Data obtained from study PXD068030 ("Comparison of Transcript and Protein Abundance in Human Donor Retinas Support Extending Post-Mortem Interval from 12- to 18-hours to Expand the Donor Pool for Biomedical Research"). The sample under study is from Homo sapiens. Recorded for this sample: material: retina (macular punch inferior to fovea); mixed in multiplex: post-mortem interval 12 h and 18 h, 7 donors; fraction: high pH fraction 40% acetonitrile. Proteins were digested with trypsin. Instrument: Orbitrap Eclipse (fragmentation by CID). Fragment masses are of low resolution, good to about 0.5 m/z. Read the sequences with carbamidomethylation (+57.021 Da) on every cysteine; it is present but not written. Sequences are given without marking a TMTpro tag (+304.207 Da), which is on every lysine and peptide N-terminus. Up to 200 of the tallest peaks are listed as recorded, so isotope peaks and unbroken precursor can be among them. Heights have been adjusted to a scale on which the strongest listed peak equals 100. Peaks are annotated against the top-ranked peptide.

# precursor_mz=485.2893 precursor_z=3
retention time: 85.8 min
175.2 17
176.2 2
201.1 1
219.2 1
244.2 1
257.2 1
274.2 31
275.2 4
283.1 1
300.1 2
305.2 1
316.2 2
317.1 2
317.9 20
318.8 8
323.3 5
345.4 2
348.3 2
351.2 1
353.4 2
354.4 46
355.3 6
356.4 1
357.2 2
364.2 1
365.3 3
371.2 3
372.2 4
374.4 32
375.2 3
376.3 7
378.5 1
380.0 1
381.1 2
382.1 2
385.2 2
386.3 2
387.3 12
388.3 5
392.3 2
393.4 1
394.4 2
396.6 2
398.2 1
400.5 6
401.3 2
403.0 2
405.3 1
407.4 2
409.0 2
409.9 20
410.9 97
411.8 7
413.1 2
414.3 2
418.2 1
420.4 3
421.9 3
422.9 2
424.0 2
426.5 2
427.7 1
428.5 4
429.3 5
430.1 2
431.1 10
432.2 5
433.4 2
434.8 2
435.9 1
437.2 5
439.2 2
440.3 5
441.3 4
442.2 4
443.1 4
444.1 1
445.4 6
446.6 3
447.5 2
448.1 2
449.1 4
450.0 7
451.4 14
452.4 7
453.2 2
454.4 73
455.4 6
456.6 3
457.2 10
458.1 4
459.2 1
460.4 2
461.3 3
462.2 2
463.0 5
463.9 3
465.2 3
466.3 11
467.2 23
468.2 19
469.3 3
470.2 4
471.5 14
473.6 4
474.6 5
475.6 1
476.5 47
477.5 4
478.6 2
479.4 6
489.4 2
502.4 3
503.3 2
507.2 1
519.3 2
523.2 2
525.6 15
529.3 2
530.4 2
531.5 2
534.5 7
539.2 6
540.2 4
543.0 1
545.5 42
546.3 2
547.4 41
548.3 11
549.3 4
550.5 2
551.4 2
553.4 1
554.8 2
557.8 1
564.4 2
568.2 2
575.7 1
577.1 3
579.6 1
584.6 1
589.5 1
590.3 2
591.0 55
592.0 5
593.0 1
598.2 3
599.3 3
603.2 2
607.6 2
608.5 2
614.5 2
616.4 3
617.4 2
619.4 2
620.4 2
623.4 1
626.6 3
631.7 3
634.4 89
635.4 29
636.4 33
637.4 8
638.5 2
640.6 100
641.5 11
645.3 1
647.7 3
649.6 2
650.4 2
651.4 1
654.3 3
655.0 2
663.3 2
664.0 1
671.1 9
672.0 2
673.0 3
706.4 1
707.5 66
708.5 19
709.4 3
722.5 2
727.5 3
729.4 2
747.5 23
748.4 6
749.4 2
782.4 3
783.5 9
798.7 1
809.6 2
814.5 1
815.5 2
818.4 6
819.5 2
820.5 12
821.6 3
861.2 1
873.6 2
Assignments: 175.2 is y1, 274.2 is y2, 387.3 is y3, 547.4 is y4, 634.4 is y5, 317.9 is y5 2+, 747.5 is y6, 374.4 is y6 2+, 818.4 is y7, 409.9 is y7 2+, 376.3 is b1, 636.4 is b3, 707.5 is b4, 354.4 is b4 2+, 820.5 is b5, 410.9 is b5 2+, 454.4 is b6 2+, 591.0 is b8 2+, 640.6 is b9 2+, 525.6 is b7-H2O 2+, 548.3 is y4 iso1, 635.4 is y5 iso1, 637.4 is b3 iso1, 708.5 is b4 iso1, 748.4 is y6 iso1, 819.5 is y7 iso1, 821.6 is b5 iso1
ID: ALFAISCLVR (0.99)
Molecular formula: C60[13C]7H113N15[15N]2O16S | Monoisotopic mass: 1452.8447 Da | Error: +0.9 ppm | Intensity explained: 58% | Bond coverage: 8 of 9 | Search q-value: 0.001 | Protein match: Hsp70-binding protein 1 (HSPBP1, Q9NZL4) | Species: Homo sapiens | Measured neutral mass: 1452.846 Da | Residues the ladder does not order: L2-F3